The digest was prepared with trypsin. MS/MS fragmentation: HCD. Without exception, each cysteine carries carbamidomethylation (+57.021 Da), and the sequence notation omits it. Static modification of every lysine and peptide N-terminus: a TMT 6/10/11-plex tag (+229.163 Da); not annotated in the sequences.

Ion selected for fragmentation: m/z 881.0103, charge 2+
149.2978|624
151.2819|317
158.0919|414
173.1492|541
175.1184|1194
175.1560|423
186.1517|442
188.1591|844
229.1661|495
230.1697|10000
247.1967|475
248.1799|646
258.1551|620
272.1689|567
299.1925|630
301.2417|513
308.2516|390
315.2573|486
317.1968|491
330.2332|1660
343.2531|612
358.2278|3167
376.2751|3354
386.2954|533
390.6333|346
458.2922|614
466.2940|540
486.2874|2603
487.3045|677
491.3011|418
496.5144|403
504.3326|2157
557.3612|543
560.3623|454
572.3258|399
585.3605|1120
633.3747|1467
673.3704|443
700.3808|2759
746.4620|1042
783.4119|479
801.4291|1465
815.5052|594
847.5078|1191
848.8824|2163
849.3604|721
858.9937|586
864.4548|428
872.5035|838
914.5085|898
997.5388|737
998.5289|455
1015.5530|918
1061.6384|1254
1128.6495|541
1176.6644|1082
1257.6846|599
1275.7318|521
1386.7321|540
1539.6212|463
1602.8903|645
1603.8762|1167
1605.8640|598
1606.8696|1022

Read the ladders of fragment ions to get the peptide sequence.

Charge 2+ and m/z 881.0103 put the neutral mass of the precursor at 1760.006 Da.

From the C-terminus, the y series, with water plus one proton (19.018) as its origin:
y1 376.2751: +357.2573 = K(+229.16)
y2 504.3326: +128.0575 = Q
y3 633.3747: +129.0421 = E
y4 746.4620: +113.0873 = L/I
y5 847.5078: +101.0458 = T
y7 1061.6384: +214.1306 = a gap, perhaps L/I + T
y8 1176.6644: +115.0260 = D
y9 1275.7318: +99.0674 = V
The last y ion falls 485.28 short of MH+, which corresponds to a gap consistent with Q + Q, after taking off the terminal +229.16

From the N-terminus, the b series, with one proton (1.007) as its origin:
b1 358.2278: +357.2205 = Q with the terminal +229.16
b2 486.2874: +128.0596 = Q
b3 585.3605: +99.0731 = V
b4 700.3808: +115.0203 = D
b5 801.4291: +101.0483 = T
b6 914.5085: +113.0794 = L/I
b7 1015.5530: +101.0445 = T
b8 1128.6495: +113.0965 = L/I
b9 1257.6846: +129.0351 = E
From the last b ion to the whole peptide (MH+, less water): 485.32 = a gap, perhaps K(+229.16) + Q

QQVDTLTLEQK matches; calculated mass 1760.009 Da. The masses do not tell L from I, so that choice is not read from the ladders.

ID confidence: secure, 99%
Peak labels:
376.2751 → y(1)
504.3326 → y(2)
633.3747 → y(3)
746.4620 → y(4)
847.5078 → y(5)
1061.6384 → y(7)
1176.6644 → y(8)
1275.7318 → y(9)
358.2278 → b(1)
486.2874 → b(2)
585.3605 → b(3)
700.3808 → b(4)
801.4291 → b(5)
914.5085 → b(6)
1015.5530 → b(7)
1128.6495 → b(8)
1257.6846 → b(9)
487.3045 → y(2)-NH3
783.4119 → b(5)-H2O
998.5289 → b(7)-NH3
330.2332 → a(1)
458.2922 → a(2)
557.3612 → a(3)
872.5035 → parent-NH3^2
230.1697 → whole tag